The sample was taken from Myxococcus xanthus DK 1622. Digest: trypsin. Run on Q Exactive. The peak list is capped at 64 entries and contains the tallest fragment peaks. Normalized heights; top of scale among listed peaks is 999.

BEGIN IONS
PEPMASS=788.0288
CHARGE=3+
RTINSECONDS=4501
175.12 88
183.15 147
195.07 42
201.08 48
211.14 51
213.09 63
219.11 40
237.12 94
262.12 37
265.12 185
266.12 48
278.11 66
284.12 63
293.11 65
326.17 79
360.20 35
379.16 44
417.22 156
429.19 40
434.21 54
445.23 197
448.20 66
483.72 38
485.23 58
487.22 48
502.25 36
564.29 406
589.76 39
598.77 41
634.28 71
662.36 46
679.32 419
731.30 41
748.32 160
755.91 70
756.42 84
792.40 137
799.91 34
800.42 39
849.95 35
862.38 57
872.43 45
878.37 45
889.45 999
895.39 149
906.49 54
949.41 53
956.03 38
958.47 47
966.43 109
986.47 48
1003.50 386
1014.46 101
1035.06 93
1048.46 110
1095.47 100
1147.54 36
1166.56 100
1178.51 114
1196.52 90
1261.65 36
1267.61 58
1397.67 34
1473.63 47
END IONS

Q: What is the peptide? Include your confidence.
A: GADKDFNFAETYNPIDFGGQR - secure

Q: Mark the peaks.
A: 175.12 y1+, 219.11 FA internal, 237.12 TY-CO internal, 262.12 FN internal, 265.12 TY internal, 278.11 YN internal, 326.17 PID internal, 360.20 y3+, 379.16 TYN internal, 417.22 y4+, 445.23 y8++, 448.20 b8++, 483.72 b9++, 487.22 b5+, 502.25 y9++, 564.29 y5+, 589.76 b11-H2O++, 598.77 b11++, 634.28 b6+, 679.32 y6+, 731.30 b7-NH3+, 748.32 b7+, 792.40 y7+, 872.43 y8-NH3+, 878.37 b8-NH3+, 889.45 y8+, 895.39 b8+, 949.41 b9-NH3+, 966.43 b9+, 986.47 y9-NH3+, 1003.50 y9+, 1095.47 b10+, 1166.56 y10+, 1178.51 b11-H2O+, 1196.52 b11+, 1267.61 y11+, 1473.63 b13+

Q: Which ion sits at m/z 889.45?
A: m/z 889.45 represents y8+, namely the last 8 residues (PIDFGGQR), charge 1+.

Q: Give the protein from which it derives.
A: Dipeptidase (MXAN_6589, Q1CY13), residues 234 to 254.

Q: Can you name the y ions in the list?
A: y1, y3, y4, y5, y6, y7, y8, y9, y10 and y11.